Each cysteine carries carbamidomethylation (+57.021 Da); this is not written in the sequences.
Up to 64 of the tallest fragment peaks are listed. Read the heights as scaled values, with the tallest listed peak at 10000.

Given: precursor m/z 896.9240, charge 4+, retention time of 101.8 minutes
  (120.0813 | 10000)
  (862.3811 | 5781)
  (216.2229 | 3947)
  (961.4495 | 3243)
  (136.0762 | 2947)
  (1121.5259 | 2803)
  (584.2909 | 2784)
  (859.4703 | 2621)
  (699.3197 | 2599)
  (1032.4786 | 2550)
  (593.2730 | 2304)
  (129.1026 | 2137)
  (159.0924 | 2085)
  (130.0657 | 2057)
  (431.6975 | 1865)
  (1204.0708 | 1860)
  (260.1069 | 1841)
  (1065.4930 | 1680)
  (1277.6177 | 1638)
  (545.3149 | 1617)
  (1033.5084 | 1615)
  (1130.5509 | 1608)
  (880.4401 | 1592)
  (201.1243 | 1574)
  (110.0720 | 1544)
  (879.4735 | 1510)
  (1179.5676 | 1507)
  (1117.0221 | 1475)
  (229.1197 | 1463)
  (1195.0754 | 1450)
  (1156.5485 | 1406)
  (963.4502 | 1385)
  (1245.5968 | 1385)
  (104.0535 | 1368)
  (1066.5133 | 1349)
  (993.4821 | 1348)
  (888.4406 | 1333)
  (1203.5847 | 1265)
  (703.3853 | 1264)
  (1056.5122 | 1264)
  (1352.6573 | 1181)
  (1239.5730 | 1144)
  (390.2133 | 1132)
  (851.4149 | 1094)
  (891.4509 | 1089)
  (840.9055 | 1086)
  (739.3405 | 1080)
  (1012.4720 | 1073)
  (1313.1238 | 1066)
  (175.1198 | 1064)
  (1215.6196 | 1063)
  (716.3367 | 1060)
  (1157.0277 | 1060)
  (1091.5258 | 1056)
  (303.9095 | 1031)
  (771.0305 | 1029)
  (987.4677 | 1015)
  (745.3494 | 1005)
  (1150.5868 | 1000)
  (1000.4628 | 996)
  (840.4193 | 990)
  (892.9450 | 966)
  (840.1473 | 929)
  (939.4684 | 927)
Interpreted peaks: 175.1198 -> y1 | 390.2133 -> y4 | 584.2909 -> y6 | 699.3197 -> y7 | 862.3811 -> y8 | 431.6975 -> y8++ | 961.4495 -> y9 | 1032.4786 -> y10 | 1179.5676 -> y11 | 1117.0221 -> y20++ | 891.4509 -> y25+++ | 229.1197 -> b2 | 1239.5730 -> b12 | 1352.6573 -> b13 | 993.4821 -> b19++ | 1203.5847 -> b22++ | 1065.4930 -> b10-H2O | 716.3367 -> b14-H2O++ | 1121.5259 -> b21-NH3++ | 1195.0754 -> b22-NH3++ | 201.1243 -> a2 | 104.0535 -> M immonium | 110.0720 -> H immonium | 120.0813 -> F immonium | 136.0762 -> Y immonium | 159.0924 -> W immonium
Best match: VEMEDAHTAVVGIPHGLDNWSFFAVYDGHAGSR, 90%
Error: +2.5 ppm | Matched intensity: 52% | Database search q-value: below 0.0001 | Organism: Mus musculus | Precursor neutral mass: 3583.667 Da | Order taken from the database: V1-E2, M3-T8, A9-G12, P14-N19, W20-F22, G28-H29, A30-S32

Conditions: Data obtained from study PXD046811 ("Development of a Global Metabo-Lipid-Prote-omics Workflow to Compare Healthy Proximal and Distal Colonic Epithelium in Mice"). Material from Mus musculus was analysed. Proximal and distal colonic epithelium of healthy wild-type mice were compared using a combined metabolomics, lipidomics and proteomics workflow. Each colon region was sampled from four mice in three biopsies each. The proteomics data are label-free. Conditions of this sample: genotype: wild type; health: healthy. The proteins were cleaved with trypsin. Instrument: Q Exactive HF-X, HCD.